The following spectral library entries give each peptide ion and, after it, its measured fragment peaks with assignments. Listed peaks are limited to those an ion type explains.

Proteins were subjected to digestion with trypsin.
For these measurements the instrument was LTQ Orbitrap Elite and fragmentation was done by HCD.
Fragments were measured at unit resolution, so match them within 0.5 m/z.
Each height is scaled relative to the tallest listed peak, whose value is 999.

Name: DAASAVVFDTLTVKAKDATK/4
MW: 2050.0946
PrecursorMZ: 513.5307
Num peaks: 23
159.1 391 a2
187.0 284 b2
258.1 135 b3
319.3 80 y3
327.2 127 b4-H2O
398.2 205 b5-H2O
399.1 69 b5-H2O 13C
416.2 154 b5
480.3 85 b10-H2O²⁺ or y13³⁺
481.5 211 y9²⁺
497.2 99 b6-H2O
537.8 65 y10²⁺
588.6 320 y11²⁺
633.4 103 y6
637.1 118 b13-H2O²⁺ or y12-H2O²⁺
646.1 516 y12²⁺ or b13²⁺
719.7 999 y13²⁺
760.2 95 y14-H2O²⁺
761.4 143 b8 or y7
769.2 631 y14²⁺
818.7 154 y15²⁺
854.2 80 y16²⁺
961.6 98 y9
How sure: confident, 99%

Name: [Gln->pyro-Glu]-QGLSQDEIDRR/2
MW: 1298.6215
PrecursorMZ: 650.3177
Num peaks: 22
175.1 365 y1
254.0 175 a3
282.1 108 b3
313.2 173 y2-H2O
331.3 999 y2
344.8 982 y5²⁺
351.1 82 b4-H2O
369.2 119 b4
402.4 103 y6²⁺
429.2 297 y3-NH3
466.5 84 y7²⁺
479.1 81 b5-H2O
497.4 93 b5
510.0 217 y8²⁺
542.3 116 y4-NH3
559.2 119 y4
612.4 251 b6
641.5 361 precursor-H2O²⁺
671.4 87 y5-NH3
688.3 169 y5
741.3 88 b7
1125.6 170 b10
How sure: confident, 99%